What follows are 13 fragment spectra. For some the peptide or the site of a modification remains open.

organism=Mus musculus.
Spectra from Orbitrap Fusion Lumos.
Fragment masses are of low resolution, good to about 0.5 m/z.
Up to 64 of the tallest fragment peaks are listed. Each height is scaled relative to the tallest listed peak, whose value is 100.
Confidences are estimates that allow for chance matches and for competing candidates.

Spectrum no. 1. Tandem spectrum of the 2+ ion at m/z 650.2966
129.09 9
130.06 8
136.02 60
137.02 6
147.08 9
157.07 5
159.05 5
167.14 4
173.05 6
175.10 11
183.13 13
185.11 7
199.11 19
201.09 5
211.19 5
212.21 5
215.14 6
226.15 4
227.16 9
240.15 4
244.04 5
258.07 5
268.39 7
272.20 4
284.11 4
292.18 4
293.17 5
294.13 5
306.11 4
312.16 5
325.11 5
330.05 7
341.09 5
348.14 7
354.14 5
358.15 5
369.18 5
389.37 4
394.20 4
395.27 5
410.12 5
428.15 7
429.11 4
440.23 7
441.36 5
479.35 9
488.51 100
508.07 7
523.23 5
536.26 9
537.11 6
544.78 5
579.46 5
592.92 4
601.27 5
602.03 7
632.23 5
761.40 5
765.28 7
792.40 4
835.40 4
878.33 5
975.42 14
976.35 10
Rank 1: [Dehydrated]-EVNPLLY[Phospho]SM[Oxidation]R (prob. 75%); else [Dehydrated]-EVNPLLYS[Phospho]M[Oxidation]R (prob. 15%)
Assignments under the best match:
157.07 → y1-H2O
175.10 → y1
183.13 → a2
211.19 → b2
325.11 → b3
394.20 → a4
479.35 → y7-H2O^2
488.51 → y7^2
536.26 → y8-H2O^2
765.28 → y5
878.33 → y6
975.42 → y7
976.35 → y7+i

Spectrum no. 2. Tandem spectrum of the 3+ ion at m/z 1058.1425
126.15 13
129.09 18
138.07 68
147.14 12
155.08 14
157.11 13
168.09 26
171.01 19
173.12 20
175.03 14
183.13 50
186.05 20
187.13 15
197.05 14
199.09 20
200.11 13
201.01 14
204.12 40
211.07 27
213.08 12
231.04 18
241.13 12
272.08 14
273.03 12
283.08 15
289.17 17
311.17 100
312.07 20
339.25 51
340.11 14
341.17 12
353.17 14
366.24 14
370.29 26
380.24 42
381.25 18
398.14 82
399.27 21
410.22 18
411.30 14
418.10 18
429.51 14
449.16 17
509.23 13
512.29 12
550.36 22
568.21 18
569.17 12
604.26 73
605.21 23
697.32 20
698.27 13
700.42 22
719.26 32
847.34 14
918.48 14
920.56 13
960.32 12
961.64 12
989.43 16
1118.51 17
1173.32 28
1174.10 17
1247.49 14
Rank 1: none found

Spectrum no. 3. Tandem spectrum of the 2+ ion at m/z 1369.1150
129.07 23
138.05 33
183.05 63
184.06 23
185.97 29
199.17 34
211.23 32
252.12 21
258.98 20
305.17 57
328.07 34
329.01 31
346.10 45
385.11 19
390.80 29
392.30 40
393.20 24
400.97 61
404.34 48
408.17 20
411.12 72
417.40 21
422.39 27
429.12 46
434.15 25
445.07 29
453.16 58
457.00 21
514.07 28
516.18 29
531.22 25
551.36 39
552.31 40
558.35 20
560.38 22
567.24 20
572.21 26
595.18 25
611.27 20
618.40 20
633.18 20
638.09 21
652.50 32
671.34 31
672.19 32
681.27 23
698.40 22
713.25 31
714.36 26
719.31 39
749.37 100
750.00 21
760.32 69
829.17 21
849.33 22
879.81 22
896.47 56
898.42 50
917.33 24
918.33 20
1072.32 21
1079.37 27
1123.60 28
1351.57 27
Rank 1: not identified

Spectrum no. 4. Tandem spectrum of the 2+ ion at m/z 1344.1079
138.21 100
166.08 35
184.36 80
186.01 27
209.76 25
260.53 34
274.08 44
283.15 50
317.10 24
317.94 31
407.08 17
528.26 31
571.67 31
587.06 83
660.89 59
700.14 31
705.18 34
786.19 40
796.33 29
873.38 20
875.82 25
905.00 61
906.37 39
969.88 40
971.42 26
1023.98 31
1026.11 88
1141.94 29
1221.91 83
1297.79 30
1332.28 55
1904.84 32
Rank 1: no confident match

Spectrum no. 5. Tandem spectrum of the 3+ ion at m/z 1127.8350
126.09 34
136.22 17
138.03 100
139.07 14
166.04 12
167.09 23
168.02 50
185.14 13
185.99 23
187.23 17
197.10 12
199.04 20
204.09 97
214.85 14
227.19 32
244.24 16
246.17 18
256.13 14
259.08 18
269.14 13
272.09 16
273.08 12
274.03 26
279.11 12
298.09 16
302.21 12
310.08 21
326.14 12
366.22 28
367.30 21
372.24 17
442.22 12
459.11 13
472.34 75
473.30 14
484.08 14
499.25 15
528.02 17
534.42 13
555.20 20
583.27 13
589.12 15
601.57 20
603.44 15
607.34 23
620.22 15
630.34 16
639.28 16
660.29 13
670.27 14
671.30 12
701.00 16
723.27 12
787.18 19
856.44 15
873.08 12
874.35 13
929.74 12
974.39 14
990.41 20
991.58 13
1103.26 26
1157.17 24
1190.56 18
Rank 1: unassigned

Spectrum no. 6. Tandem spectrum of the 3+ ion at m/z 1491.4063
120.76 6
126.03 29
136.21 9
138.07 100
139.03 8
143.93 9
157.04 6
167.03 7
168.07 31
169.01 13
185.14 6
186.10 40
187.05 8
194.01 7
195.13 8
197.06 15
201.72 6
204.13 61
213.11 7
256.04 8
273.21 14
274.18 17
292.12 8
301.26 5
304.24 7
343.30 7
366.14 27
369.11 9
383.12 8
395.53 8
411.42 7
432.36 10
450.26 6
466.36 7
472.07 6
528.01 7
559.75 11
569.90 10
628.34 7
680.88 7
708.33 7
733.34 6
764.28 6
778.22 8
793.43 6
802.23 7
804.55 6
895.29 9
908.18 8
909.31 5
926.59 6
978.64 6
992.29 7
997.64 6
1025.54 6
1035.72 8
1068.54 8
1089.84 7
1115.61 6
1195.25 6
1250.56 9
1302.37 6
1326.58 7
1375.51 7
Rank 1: no reliable match

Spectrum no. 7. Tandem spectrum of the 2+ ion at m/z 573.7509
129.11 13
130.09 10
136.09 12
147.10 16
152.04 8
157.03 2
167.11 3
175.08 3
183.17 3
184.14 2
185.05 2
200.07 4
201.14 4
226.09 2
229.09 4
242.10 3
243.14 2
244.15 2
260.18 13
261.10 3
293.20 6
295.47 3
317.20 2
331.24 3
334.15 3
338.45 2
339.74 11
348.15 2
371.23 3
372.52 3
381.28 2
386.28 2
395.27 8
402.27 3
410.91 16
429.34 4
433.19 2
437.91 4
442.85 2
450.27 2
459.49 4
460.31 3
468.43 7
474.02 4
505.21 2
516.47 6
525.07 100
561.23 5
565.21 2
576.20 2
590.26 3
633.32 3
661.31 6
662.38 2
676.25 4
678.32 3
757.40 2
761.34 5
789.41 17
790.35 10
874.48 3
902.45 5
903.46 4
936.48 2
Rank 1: no reliable match

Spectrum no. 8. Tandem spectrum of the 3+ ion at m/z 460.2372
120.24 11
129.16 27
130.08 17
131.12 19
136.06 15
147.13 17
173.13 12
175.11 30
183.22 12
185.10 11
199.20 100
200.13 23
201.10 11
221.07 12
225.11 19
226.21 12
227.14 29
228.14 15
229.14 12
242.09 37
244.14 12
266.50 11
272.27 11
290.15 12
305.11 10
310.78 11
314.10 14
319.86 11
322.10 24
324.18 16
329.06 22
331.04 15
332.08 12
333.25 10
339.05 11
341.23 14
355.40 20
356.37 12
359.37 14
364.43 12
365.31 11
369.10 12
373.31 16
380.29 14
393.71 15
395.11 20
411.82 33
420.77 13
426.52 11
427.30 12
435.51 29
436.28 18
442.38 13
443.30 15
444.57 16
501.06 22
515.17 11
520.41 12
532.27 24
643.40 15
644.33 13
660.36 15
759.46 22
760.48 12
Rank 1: GIS[Phospho]PALVQPLM[Oxidation]R isolated at M+1 (prob. 99%)
Assignments:
175.11 → y1
322.10 → y2
380.29 → y6^2
532.27 → y4
660.36 → y5
759.46 → y6
760.48 → y6+i

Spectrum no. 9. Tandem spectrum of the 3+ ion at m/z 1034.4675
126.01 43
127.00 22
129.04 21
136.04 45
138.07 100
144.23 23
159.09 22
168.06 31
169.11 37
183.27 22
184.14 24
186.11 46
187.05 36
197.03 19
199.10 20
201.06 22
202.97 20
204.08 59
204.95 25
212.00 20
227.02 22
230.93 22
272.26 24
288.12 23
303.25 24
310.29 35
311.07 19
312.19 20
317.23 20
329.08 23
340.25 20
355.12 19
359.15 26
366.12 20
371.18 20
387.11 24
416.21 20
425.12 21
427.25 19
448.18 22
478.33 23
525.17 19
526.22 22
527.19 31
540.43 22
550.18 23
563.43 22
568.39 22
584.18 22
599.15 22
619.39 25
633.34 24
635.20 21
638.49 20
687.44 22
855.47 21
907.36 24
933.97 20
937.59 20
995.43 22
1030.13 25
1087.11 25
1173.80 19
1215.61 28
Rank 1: no peptide assigned

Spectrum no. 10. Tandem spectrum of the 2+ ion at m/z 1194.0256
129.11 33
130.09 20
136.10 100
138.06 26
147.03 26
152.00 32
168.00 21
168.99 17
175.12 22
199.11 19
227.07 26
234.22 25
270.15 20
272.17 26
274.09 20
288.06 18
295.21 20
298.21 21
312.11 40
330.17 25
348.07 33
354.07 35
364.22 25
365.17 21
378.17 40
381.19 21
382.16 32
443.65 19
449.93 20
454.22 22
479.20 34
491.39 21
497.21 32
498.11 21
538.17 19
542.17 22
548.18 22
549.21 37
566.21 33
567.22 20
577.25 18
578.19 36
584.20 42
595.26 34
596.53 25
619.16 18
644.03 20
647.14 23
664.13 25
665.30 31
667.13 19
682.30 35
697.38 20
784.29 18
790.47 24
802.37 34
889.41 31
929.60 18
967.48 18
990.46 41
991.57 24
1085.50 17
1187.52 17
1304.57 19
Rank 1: no confident match

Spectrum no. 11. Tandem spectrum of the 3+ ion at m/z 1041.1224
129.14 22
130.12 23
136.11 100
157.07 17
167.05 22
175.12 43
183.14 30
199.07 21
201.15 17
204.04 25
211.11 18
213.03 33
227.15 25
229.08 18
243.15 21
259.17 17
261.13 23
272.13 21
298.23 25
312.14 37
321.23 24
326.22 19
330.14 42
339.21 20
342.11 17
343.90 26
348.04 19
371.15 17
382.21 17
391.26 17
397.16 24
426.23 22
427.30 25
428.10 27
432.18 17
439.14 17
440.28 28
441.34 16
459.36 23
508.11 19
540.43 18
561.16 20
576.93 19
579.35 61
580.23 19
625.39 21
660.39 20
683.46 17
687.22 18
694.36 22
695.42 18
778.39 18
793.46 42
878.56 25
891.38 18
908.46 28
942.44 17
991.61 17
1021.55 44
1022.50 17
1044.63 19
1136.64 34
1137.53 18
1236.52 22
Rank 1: not identified

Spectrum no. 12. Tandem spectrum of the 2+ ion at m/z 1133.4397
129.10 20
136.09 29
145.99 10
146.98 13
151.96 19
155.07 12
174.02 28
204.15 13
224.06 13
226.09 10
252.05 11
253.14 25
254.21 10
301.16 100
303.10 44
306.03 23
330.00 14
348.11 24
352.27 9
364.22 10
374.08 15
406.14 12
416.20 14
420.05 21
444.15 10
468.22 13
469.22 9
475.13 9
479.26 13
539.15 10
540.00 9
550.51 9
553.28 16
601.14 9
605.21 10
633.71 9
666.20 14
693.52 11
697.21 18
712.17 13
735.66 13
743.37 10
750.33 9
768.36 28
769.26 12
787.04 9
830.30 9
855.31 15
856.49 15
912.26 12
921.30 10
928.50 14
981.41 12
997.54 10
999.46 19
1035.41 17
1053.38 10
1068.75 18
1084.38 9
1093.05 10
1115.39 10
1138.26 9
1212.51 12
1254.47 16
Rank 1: [Acetyl]-MEANGS[Phospho]PGTSGSANDSQHDPGK (prob. 75%); else [Acetyl]-MEANGSPGTS[Phospho]GSANDSQHDPGK (prob. 15%); else [Acetyl]-MEANGSPGT[Phospho]SGSANDSQHDPGK (prob. 5%)
Assignments under the best match:
129.10 → y1-H2O
145.99 → a1
146.98 → y1
174.02 → b1
204.15 → y2
301.16 → y3
303.10 → b2
374.08 → b3
416.20 → y4
553.28 → y5
712.17 → b6
750.33 → y7-H2O
768.36 → y7
769.26 → y7+i
997.54 → y9
1212.51 → y12

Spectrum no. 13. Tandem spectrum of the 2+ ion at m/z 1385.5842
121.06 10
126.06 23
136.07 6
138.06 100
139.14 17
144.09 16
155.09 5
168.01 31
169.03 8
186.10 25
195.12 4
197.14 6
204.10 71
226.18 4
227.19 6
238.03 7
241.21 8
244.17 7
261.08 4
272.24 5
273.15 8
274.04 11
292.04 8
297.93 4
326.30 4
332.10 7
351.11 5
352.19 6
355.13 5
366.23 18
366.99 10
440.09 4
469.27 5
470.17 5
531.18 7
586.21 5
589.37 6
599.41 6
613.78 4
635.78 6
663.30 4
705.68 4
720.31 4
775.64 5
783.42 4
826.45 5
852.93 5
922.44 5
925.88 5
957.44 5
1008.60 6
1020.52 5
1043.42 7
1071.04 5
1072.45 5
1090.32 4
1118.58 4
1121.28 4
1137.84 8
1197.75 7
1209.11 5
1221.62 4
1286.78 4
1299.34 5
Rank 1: no reliable match